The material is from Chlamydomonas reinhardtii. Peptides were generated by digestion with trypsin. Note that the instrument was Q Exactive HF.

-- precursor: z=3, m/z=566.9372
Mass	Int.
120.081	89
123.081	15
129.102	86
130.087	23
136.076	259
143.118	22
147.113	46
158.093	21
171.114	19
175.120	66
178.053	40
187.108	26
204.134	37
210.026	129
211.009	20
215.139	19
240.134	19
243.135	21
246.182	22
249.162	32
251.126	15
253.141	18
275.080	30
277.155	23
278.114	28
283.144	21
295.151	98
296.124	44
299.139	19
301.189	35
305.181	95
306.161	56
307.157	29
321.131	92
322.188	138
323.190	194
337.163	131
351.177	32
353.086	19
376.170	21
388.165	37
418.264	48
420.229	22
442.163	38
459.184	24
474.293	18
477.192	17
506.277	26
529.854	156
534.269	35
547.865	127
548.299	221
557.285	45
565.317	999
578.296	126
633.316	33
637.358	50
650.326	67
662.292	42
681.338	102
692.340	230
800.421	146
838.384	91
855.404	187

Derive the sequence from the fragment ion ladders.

For the precursor at m/z 566.9372 in charge state 3+, the neutral mass is 1697.790 Da.

y ions in order from the C-terminus, measured from water plus a proton (19.018):
y1 147.113: +128.095 = K
y2 204.134: +57.021 = G
y3 305.181: +101.047 = T
y4 418.264: +113.083 = L/I
y5 578.296: +160.032 = C(+57.02)
y6 692.340: +114.044 = N
y7 855.404: +163.064 = Y
From the last y ion up to MH+: 843.39 = a gap, left open

b ladder, read from the N-terminal end, beginning with a proton (1.007):
b? 534.269: +533.262 = a gap, left open
b? 681.338: +147.069 = F

b 681.338 plus y 855.404 differs from the neutral mass plus two protons by 163.06 = Y

These singly charged ions give only part of the sequence: (533.262 Da)FYYNC[+57.0215]LTGK. Each L may be isoleucine.

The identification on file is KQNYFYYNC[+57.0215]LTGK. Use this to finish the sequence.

- KQNY: calculated 533.260, observed 533.262
The whole peptide comes to 1697.787 Da, against 1697.790 measured.

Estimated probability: 99%
Matched peaks: 147.11: y1, 204.13: y2, 305.18: y3, 418.26: y4, 578.30: y5, 692.34: y6, 855.40: y7, 534.27: b4, 681.34: b5, 129.10: y1-H2O, 130.09: y1-NH3, 187.11: y2-NH3, 838.38: y7-NH3, 240.13: b2-NH3, 388.17: internal NC[+57.0215]L, 120.08: imm F, 136.08: imm Y